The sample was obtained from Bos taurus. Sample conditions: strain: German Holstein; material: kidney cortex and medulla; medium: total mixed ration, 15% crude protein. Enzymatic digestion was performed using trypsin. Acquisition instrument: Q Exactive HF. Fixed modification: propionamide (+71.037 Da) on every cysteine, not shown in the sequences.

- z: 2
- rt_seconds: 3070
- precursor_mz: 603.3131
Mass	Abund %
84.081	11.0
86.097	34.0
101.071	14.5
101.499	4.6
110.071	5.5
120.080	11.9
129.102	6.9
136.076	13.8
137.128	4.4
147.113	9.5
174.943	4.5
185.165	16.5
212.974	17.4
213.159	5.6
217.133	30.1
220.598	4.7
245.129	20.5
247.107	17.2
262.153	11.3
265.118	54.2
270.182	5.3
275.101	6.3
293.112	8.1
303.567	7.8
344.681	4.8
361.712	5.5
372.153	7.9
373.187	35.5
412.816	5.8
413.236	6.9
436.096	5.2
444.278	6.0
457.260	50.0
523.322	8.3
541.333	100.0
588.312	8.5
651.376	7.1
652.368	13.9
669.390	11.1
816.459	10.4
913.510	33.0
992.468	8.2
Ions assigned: 147.11 y1 +K, 444.28 y4 +PTV, 541.33 y5 +P, 669.39 y6 +Q, 816.46 y7 +F, 913.51 y8 +P, 457.26 y8++, 293.11 b2 +EY, 129.10 y1-H2O, 523.32 y5-H2O, 651.38 y6-H2O, 652.37 y6-NH3, 275.10 b2-H2O, 372.15 b3-H2O, 265.12 a2, 217.13 PF-CO internal, 245.13 PF internal, 373.19 PFQ internal, 84.08 Imm-K-NH3, 101.07 Imm-Q, 120.08 Imm-F, 136.08 Imm-Y
Proposed peptides:
* EYPFQPPTVK | secure, 99%
Modified residues: none; Elemental formula: C58H84N12O16; Theoretical neutral mass: 1204.6128 Da; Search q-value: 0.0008; Source protein: Ubiquitin/ISG15-conjugating enzyme E2 L6 (UBE2L6, A5PJC4); Order taken from the database: E1-Y2, P7-V9